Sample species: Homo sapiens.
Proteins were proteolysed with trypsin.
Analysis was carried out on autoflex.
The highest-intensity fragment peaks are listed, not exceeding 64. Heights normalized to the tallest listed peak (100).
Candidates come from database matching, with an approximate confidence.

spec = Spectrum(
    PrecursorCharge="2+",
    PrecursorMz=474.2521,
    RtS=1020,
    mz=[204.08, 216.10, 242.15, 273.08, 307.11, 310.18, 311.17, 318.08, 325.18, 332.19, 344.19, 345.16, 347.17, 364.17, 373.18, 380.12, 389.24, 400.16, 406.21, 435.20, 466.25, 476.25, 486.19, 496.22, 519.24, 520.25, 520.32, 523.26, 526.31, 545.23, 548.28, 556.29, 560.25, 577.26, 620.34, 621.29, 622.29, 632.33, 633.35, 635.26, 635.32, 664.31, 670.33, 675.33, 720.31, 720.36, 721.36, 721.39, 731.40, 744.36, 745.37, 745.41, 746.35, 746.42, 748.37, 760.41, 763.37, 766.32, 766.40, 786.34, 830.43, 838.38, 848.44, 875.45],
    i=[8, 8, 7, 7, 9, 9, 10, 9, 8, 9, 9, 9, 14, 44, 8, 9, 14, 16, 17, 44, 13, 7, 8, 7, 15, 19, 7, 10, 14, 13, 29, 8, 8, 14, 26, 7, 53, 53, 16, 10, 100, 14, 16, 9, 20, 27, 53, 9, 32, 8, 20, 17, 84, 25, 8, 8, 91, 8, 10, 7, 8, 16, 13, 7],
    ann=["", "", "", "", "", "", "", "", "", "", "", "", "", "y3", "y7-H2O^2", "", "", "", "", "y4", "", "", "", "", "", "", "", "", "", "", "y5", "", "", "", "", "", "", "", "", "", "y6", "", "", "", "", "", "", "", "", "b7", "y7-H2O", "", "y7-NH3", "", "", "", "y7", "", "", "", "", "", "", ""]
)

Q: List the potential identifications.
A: ALQSLAC(+57.02)GK (0.99)

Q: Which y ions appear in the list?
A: y3, y4, y5, y6 and y7.

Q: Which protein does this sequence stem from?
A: Cullin-3 (CUL3, Q13618), residues 630 to 638.

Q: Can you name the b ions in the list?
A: b7.

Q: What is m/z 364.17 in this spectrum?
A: What appears at m/z 364.17 is y3, namely the last 3 residues (CGK), charge 1+.